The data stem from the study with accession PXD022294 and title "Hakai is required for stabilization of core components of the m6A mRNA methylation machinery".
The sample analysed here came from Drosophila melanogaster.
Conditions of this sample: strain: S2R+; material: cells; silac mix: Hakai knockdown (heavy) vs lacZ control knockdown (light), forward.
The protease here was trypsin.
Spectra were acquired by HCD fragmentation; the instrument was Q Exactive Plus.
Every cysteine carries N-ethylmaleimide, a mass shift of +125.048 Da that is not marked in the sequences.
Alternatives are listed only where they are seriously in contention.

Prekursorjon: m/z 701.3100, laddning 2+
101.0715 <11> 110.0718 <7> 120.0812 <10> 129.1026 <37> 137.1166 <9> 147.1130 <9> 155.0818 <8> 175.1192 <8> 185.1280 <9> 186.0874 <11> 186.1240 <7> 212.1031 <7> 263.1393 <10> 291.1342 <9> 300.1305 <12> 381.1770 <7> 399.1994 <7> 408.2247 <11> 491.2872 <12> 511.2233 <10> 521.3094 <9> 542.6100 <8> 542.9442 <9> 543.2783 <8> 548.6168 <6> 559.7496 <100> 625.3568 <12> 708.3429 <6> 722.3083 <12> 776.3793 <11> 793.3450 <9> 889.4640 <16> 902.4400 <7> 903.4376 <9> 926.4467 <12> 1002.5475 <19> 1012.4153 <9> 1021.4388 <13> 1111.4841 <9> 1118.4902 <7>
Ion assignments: [(155.0818, "b2"), (175.1192, "y1"), (186.0874, "internal-AGG"), (381.1770, "b4"), (511.2233, "y11^2"), (559.7496, "y12^2"), (722.3083, "y8"), (793.3450, "y9"), (1021.4388, "y11"), (1118.4902, "y12")]
Best match: [Delta:H(2)C(2)]-AGEPPMAGGGMGMGR
ID confidence: 40%